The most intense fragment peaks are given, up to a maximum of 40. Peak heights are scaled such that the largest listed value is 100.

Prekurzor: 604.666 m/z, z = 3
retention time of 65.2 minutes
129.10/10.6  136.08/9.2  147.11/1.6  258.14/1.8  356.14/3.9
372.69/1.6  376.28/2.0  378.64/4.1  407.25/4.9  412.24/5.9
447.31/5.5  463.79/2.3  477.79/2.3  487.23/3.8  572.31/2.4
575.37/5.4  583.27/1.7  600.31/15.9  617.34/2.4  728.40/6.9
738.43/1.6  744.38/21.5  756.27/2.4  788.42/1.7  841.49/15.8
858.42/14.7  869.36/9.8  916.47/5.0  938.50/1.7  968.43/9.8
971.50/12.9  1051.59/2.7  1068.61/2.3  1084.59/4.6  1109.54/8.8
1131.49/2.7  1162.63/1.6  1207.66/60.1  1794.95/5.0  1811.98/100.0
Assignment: RDQSLKILNPEEIEK (prob. 99%)
PTMs: none
Elemental formula: C78H134N22O27
Share of listed intensity explained: 61%
Cleavages seen: 7 of 14
From protein: Proteasome subunit alpha type-7 (PSMA7, O14818)
Location: 213-227
Order not shown by the fragments: R1-S4, P10-E14
Matched peaks: 129.10 = y1-H2O, 147.11 = y1, 258.14 = y2-H2O, 356.14 = internal PEE, 372.69 = y6²⁺, 412.24 = b7-H2O²⁺, 477.79 = b8²⁺, 487.23 = b4, 572.31 = a5, 600.31 = b5, 728.40 = b6, 744.38 = y6, 841.49 = b7, 858.42 = y7, 971.50 = y8, 1051.59 = b9-NH3, 1068.61 = b9, 1084.59 = y9, 1811.98 = p

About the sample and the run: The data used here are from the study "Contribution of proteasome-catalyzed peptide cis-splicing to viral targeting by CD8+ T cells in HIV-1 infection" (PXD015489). The sample was taken from Homo sapiens. Conditions of this sample: strain: CD4.221 HLA-C*03:03 transfectant; material: B cell line cells; treatment: HIV-1 NL4-3 infection; extract: HLA class I-bound peptides (W6/32 immunoprecipitation). Keep in mind that nobody digested this sample with a protease before measuring it. The data come from Orbitrap Fusion Lumos.